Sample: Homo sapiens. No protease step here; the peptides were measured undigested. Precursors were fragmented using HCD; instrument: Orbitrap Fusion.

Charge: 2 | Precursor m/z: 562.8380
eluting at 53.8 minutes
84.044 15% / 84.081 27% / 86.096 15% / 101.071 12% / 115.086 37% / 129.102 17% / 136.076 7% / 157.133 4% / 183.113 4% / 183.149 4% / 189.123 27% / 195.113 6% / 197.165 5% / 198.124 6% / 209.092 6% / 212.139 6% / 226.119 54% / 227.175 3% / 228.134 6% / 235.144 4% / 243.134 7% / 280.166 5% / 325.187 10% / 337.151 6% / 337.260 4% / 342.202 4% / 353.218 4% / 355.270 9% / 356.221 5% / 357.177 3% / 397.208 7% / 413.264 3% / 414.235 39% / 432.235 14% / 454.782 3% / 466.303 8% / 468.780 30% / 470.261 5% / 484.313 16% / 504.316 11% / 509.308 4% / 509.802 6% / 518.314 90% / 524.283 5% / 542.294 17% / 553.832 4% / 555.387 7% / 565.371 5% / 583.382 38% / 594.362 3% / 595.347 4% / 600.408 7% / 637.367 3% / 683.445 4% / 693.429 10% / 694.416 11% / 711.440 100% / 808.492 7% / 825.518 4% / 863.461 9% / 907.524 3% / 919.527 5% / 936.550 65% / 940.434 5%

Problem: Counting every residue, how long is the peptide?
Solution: Length: 10 residues.

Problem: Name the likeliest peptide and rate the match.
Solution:
- KLLEVQPQVA	high, 99%

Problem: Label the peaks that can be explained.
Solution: 84.044 imm E-H2O, 84.081 imm K-NH3, 86.096 imm L/I, 101.071 imm Q, 189.123 y2, 198.124 int QP-CO, 226.119 int QP, 227.175 int LL, 228.134 int VQ, 243.134 int LE, 325.187 int VQP, 337.260 b3-H2O, 342.202 int LEV, 355.270 b3, 356.221 b6++, 357.177 int EVQ, 397.208 y4-NH3, 414.235 y4, 466.303 b4-H2O, 468.780 b8++, 470.261 int LEVQ, 484.313 b4, 509.308 b9-H2O++, 509.802 b9-NH3++, 518.314 b9++, 542.294 y5, 553.832 p-H2O++, 555.387 a5, 565.371 b5-H2O, 583.382 b5, 683.445 a6, 693.429 b6-H2O, 694.416 b6-NH3, 711.440 b6, 808.492 b7, 919.527 b8-NH3, 936.550 b8

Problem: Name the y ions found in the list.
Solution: y2, y4 and y5.